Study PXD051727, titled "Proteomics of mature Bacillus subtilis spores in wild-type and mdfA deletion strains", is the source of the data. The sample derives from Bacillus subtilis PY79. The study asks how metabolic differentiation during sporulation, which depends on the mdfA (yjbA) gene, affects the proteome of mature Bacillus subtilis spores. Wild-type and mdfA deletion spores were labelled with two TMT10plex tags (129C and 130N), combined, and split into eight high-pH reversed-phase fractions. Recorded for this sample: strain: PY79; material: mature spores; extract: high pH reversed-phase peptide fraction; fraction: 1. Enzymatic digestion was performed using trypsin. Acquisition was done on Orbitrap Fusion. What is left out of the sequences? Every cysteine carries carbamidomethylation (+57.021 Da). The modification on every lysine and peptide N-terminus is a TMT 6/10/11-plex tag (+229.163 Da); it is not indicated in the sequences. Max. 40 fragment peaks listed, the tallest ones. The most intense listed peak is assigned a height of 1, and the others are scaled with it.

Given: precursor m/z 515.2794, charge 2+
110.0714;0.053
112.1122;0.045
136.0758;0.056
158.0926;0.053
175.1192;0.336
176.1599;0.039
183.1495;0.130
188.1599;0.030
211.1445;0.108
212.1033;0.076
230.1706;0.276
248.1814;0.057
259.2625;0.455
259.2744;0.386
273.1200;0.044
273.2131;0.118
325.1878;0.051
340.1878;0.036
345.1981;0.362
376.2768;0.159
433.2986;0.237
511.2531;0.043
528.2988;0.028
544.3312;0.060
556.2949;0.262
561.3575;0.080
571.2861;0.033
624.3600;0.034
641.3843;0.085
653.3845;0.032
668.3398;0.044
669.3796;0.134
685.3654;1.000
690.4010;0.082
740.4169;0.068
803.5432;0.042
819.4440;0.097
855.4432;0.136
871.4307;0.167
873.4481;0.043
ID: DPNLADR
Certainty: 99%
Modified residues: only the fixed ones | Elemental formula: C40[13C]4H73N12[15N]O15 | Precursor mass error: -1.1 ppm | Intensity explained: 54% | Species: Bacillus subtilis | Measured neutral mass: 1028.544 Da
Annotation:
175.1192 → y_1
685.3654 → y_6
345.1981 → b_1
556.2949 → b_3
669.3796 → b_4
740.4169 → b_5
855.4432 → b_6
158.0926 → y_1-NH3
273.1200 → y_2-NH3
571.2861 → y_5-NH3
668.3398 → y_6-NH3
528.2988 → a_3
641.3843 → a_4
212.1033 → int(PN)
325.1878 → int(PNL)
511.2531 → int(PNLAD)
230.1706 → whole tag